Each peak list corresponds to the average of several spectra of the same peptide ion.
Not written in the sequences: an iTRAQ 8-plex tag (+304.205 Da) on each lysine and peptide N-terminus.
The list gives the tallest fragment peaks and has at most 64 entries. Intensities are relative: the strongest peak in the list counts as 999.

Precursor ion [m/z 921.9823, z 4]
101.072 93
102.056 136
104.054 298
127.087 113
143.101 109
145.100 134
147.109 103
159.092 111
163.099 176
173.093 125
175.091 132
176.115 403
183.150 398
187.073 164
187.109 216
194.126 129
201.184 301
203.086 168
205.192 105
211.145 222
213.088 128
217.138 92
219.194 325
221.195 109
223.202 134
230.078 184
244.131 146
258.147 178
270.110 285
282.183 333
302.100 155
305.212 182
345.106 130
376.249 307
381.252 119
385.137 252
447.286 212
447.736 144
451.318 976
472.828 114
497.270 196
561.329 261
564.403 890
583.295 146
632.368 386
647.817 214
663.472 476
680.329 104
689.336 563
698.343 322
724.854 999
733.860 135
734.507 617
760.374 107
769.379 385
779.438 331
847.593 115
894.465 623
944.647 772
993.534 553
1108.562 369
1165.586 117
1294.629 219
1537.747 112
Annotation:
  451.32 y1 +K
  564.40 y2 +L
  663.47 y3 +V
  734.51 y4 +A
  847.59 y5 +I
  944.65 y6 +P
  472.83 y6²⁺
  376.25 b1 +A
  447.29 b2 +A
  561.33 b3 +N
  632.37 b4 +A
  779.44 b5 +F
  894.47 b6 +D
  993.53 b7 +V
  1108.56 b8 +D
  1165.59 b9 +G
  1294.63 b10 +E
  1537.75 b13 +TAA
  145.10 int(TA-CO)
  173.09 int(TA)
  175.09 int(AM-CO)
  183.15 int(PI-CO)
  187.07 int(GE)
  187.11 int(VS)
  203.09 int(AM)
  211.15 int(PI)
  230.08 int(ND)
  244.13 int(TAA)
  258.15 int(SVA)
  282.18 int(PIA)
  302.10 int(DGE)
  345.11 int(NDD)
  381.25 int(PIAV)
  101.07 immonium Q
  102.06 immonium E
  104.05 immonium M
  305.21 cleaved tag
Peptide call: AANAFDVDGETAAMLVSVAMNDDQPIAVLK
Assignment confidence: 99%
Close rivals: none
Calculated monoisotopic mass: 3683.9000 Da | Taxon: Escherichia coli | Residues the ladder does not order: T11-A13, M14-Q24

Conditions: The sample under study is from Escherichia coli. Tandem mass spectra were obtained by HCD.